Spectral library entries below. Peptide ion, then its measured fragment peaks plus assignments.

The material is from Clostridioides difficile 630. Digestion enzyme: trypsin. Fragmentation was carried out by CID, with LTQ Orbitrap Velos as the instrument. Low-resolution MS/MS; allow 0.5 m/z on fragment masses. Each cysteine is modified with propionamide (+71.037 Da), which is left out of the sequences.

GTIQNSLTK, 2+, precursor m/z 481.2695
472.3;10000 (p-H2O²⁺),402.2;2876 (y7²⁺),690.4;2458 (y6),562.4;1802 (y5),463.1;1078,584.3;997 (b6-NH3)
463.9;964,803.5;889 (y7),254.1;798 (b3-H2O),395.8;747,677.3;577,731.4;554
377.1;545,549.3;521,448.4;492 (y4),400.2;483 (b4),815.4;462 (b8),248.1;440 (y2)
833.5;345,230.0;318,242.1;294,717.2;262,585.3;249 (b6-NH3 M+1),697.4;237 (b7-NH3)
473.3;236,714.5;233 (b7),798.5;231 (b8-NH3),284.2;216,797.4;210 (b8-H2O),732.4;202
244.2;198,679.4;193,514.3;190,696.4;188,458.6;175,449.7;170
691.4;164 (y6 M+1),393.5;161,412.3;159,459.4;157,673.4;149,382.2;147
550.3;145,272.1;144,452.6;143,678.3;141,450.4;139,361.3;138
790.5;132,147.0;129,469.4;121,159.1;120,423.4;117,366.5;115
378.2;110,718.3;109,719.4;108,289.2;106
Assignment confidence: 0.99

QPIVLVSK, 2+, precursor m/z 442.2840
433.4;10000 (p-H2O²⁺),409.4;2546,432.6;1801,421.3;1715 (b4-NH3),534.4;1192 (b5-NH3),333.3;1138 (y3)
633.4;1022 (b6-NH3),234.2;892 (y2),424.5;707,697.4;667,545.4;603 (y5),410.5;559
446.4;549 (y4),778.5;480,651.5;472,393.3;457,329.7;386 (y6²⁺),420.6;350
423.5;339,430.2;275,425.3;266,605.4;259,658.4;254 (y6),698.4;252
419.5;247,385.0;219,652.5;212,768.5;209,427.5;193,533.7;191
428.7;184,434.2;176,357.0;168,735.5;167,537.7;165,767.5;162
779.5;161,479.3;160,294.2;151,231.1;147,606.6;147,400.5;140
209.2;134,736.4;131,417.3;126,406.4;125,129.1;118,351.3;114
650.5;114,186.2;113,404.3;112,403.6;111,147.2;110,516.6;109
405.4;108,321.2;102,322.3;101
Assignment confidence: 0.99

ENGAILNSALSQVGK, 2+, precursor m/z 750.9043
1016.7;10000 (y10),903.6;7363 (y9),518.4;4216 (y5),732.7;3977,733.6;3650,789.6;3577 (y8)
1129.7;3345 (y11),718.2;3137,742.1;2891 (p-H2O²⁺),467.3;2529 (b5-H2O),741.3;2289,1017.7;2244 (y10 M+1)
631.4;2200 (y6),729.3;2074,580.3;2025 (b6-H2O),702.5;1951 (y7),719.1;1737,1297.8;1642 (b13)
1279.8;1511 (b13-H2O),904.6;1382 (y9 M+1),354.2;1311 (b4-H2O),999.7;1306 (y10-NH3),983.6;1237 (b10),730.2;1230
439.3;1179,1280.9;1141 (b13-H2O M+1),468.3;1119,581.4;1093,712.5;1048 (b7),485.3;995 (b5)
723.7;975,886.6;971 (y9-NH3),695.4;876 (b7-NH3),1258.0;868 (y13),965.6;819 (b10-H2O),598.4;818 (b6)
1130.8;802 (y11 M+1),283.1;767 (b3-H2O),966.6;759,724.6;732,738.3;712,303.2;695 (y3)
902.7;692,739.3;690,781.5;677 (b8-H2O),1298.8;665 (b13 M+1),870.7;629,694.5;626 (b7-H2O)
853.5;624 (b9-NH3),734.5;609,720.2;607,790.6;603 (y8 M+1),834.5;602,728.1;589
687.5;587,355.2;580,885.6;574 (y9-H2O),736.3;569,787.5;563,372.2;557 (b4)
599.4;555,431.3;534 (y4),706.6;532,1000.7;529 (y10-NH3 M+1)
Assignment confidence: 0.99

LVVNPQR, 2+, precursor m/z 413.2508
613.4;10000 (y5),213.1;2771 (b2),403.9;2401,185.1;2283 (a2),514.3;2092 (y4),400.3;2029 (y3)
395.3;1249,307.2;814 (y5²⁺),312.2;743 (b3),404.8;727,324.9;650,391.1;522
426.3;493 (b4),394.4;452,525.4;425,568.6;415,477.3;372,396.3;369
385.1;335,614.4;256 (y5 M+1),592.4;245,472.3;238,569.4;236,381.4;222
316.3;218,712.5;210 (y6),267.3;209,478.3;203,377.3;198,214.1;194
356.5;186,175.1;183,593.4;181,634.4;181,380.5;175,386.0;172
386.9;170,249.1;166,398.3;164,479.6;155,371.4;148,297.2;147
265.3;139,473.3;139,368.2;134,327.2;134,341.2;134,383.4;130
401.3;126 (y3 M+1),313.2;126,376.5;125,355.4;124,233.1;121,369.2;115
574.2;115,651.5;115,390.1;111,349.3;109,246.2;109,352.2;108
495.3;107,375.4;106,370.3;106,406.5;106
Assignment confidence: 0.98

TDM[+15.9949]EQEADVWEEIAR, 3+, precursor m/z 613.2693
803.5;10000 (y6),1035.4;7222 (b9),936.4;6499 (b8),797.1;5645 (b13²⁺),488.4;4744 (y4),804.5;4575 (y6 M+1)
518.3;4136 (b9²⁺),402.4;3945 (y6²⁺ or b7-H2O²⁺),604.6;3755,595.3;3647,1036.5;3137 (b9 M+1),833.0;3083
740.6;2593 (b12²⁺),788.6;2571,832.3;2524 (b14²⁺),599.5;2351,805.6;2344,549.4;2200
601.5;2189,937.4;2144 (b8 M+1),590.4;2008,676.0;2008 (b11²⁺),780.0;2006,603.7;2002
359.3;1986 (y3),468.9;1945 (b8²⁺),750.4;1788,598.6;1698,989.5;1576,591.4;1561
600.6;1499,703.4;1478,821.2;1407,779.1;1371,451.9;1335 (y7²⁺),890.4;1306
596.4;1298,753.6;1260,568.6;1252,246.1;1234 (y2),358.1;1208,602.5;1192
357.2;1190,850.5;1158,585.5;1129,752.8;1124,783.1;1121,983.6;1098
504.5;1088,1017.6;1069 (y8),425.7;1053,356.1;1037,393.5;1021,812.6;1018
588.5;1000,489.4;997 (y4 M+1),597.5;973,495.3;958,774.4;906,527.8;902
580.5;873,570.3;844,605.4;841,811.5;829 (y13²⁺)
Assignment confidence: 0.99

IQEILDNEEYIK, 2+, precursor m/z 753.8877
1265.7;10000 (y10),1023.6;8721 (y8),910.4;7363 (y7),736.5;4209,1266.7;4175 (y10 M+1),1136.7;3662 (y9)
1024.5;3188 (y8 M+1),484.3;2683 (b4),795.4;2280 (y6),911.4;2214 (y7 M+1),371.2;2192 (b3),597.4;1693 (b5)
697.4;1411 (y11²⁺),1137.7;1399 (y9 M+1),1360.8;1395 (b11),242.1;1338 (b2),1247.6;1281 (b10),745.1;1160 (p-H2O²⁺)
744.2;1129,712.5;1083 (b6),688.6;1074 (y11-H2O²⁺),735.3;1036,552.4;1025 (y4),1361.7;893 (b11 M+1)
1084.6;886 (b9),423.3;792 (y3),1248.7;774,1343.8;648 (b11-NH3),569.3;644,698.1;618
796.5;544 (y6 M+1),681.5;528 (y5),456.3;525 (a4),1230.6;502 (b10-NH3),731.6;498,742.0;484
955.5;480 (b8),713.6;461 (b6 M+1),723.1;375,579.3;370 (b5-H2O),1085.7;358 (b9 M+1),726.4;341
1049.6;341,1067.6;340 (b9-NH3),225.1;339 (b2-NH3),826.5;335 (b7),467.3;333 (b4-NH3),835.6;332
661.5;323,647.3;319,354.2;316 (b3-NH3),730.6;295,1342.8;293 (b11-H2O),633.5;291 (y10²⁺)
637.5;287,1022.7;284,598.4;282 (b5 M+1),741.1;280,722.1;280,727.4;277
937.6;269 (b8-H2O),1229.7;267 (b10-H2O),439.2;264,662.4;264
Assignment confidence: 0.99